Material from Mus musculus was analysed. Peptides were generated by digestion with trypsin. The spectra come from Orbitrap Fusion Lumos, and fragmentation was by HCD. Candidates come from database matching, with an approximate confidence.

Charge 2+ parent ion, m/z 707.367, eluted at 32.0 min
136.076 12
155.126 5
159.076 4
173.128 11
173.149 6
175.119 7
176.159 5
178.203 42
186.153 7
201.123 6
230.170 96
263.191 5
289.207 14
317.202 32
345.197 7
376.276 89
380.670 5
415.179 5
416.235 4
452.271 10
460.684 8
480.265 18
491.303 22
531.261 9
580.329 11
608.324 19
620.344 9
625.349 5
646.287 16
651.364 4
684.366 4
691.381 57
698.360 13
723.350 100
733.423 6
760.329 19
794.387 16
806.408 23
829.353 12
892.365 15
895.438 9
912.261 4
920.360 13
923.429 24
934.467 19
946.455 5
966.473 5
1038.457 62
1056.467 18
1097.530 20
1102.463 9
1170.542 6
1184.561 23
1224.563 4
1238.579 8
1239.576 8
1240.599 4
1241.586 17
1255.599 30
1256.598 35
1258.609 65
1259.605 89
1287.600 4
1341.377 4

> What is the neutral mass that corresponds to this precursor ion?
1412.719 Da = 2 × (m/z − 1.00728).

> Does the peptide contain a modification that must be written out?
Yes. Modification entry: a TMT 6/10/11-plex tag on the N-terminus and a TMT 6/10/11-plex tag on K8.

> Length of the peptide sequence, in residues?
A total of 8 residues.

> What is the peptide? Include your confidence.
1. [+229.1629]-SYQDAEDK[+229.1629] 99%

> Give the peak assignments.
- 376.276: y1
- 491.303: y2
- 620.344: y3
- 691.381: y4
- 806.408: y5
- 934.467: y6
- 1097.530: y7
- 317.202: b1
- 480.265: b2
- 608.324: b3
- 723.350: b4
- 794.387: b5
- 923.429: b6
- 1038.457: b7
- 289.207: a1
- 452.271: a2
- 580.329: a3
- 895.438: a6
- 698.360: precursor-H2O^2
- 136.076: Imm-Y
- 230.170: whole tag

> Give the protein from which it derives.
Caldesmon 1 (Cald1, E9QA15), residues 176 to 183.

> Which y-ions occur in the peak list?
y1, y2, y3, y4, y5, y6 and y7.

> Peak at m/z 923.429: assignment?
The ion at m/z 923.429 is b6, corresponding to the first 6 residues (SYQDAE), charge 1+.